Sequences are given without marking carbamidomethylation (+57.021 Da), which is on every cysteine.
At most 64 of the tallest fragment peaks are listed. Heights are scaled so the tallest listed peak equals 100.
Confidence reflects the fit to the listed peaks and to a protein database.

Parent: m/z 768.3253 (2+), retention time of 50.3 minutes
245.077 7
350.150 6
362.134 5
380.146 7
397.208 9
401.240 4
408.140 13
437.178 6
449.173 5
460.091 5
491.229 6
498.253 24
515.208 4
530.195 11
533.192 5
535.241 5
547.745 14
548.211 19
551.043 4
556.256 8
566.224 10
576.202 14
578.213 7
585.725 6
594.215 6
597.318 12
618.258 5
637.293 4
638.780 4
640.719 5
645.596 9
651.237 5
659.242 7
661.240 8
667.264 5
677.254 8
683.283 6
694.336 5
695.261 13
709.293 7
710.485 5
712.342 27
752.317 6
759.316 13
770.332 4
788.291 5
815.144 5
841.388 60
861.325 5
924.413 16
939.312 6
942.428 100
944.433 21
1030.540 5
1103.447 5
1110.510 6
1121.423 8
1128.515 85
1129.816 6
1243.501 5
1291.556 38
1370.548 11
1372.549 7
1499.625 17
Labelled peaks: {"y3 +YSK": 397.208, "y4 +T": 498.253, "y5 +V": 597.318, "y6 +D": 712.342, "y7 +E": 841.388, "y8 +T": 942.428, "y9 +W": 1128.515, "y10 +Y": 1291.556, "b2 +ED": 245.077, "b3 +Y": 408.140, "b4 +W": 594.215, "b5 +T": 695.261, "b7 +ED": 939.312, "y6-18": 694.336, "y8-18": 924.413, "y9-18": 1110.510, "y9-17^2": 556.256, "y10-18^2": 637.293, "b4-18": 576.202, "b5-18": 677.254, "b9-18": 1121.423, "a3": 380.146, "a4": 566.224, "a5": 667.264, "precursor-18^2": 759.316, "int. YW": 350.150}
Peptide call: EDYWTEDVTYSK
Assignment confidence: 0.99
Mods: none
Elemental formula: C69H94N14O26
Precursor error: -6.7 ppm
Bonds covered: 8 of 11
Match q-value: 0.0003
Precursor neutral mass: 1534.636 Da

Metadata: Digestion: trypsin. The instrument was timsTOF Pro.